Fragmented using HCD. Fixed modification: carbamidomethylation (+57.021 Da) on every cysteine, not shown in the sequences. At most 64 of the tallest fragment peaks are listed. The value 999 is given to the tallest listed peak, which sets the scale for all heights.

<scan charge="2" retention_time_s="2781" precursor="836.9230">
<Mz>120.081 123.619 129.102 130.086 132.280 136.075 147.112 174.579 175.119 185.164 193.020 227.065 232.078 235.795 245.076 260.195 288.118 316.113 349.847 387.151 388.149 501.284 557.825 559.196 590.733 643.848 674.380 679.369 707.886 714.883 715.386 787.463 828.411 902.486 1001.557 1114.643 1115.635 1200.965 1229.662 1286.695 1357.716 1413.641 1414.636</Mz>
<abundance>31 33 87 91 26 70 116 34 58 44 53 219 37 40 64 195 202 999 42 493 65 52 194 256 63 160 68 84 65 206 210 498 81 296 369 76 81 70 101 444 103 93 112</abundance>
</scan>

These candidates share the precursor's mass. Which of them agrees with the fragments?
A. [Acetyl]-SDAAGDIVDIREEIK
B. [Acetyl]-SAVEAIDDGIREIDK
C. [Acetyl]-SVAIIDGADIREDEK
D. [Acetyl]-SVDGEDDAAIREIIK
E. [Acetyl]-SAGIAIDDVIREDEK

A, i.e. [Acetyl]-SDAAGDIVDIREEIK. Count the b and y ions that match: 20 for A, 1 for B, 1 for C, 3 for D and 1 for E.

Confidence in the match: high, 99%
Assigned peaks: 129.102 y1-H2O | 130.086 y1-NH3 | 147.112 y1 | 227.065 b2-H2O | 245.076 b2 | 260.195 y2 | 288.118 a3 | 316.113 b3 | 387.151 b4 | 501.284 y8(2+) | 557.825 y9(2+) | 559.196 b6 | 643.848 y11(2+) | 674.380 y5 | 679.369 y12(2+) | 714.883 y13(2+) | 715.386 y13(2+) isotope | 787.463 y6 | 828.411 p-NH3(2+) | 902.486 y7 | 1001.557 y8 | 1114.643 y9 | 1229.662 y10 | 1286.695 y11 | 1357.716 y12 | 1413.641 b13 | 1414.636 b13 isotope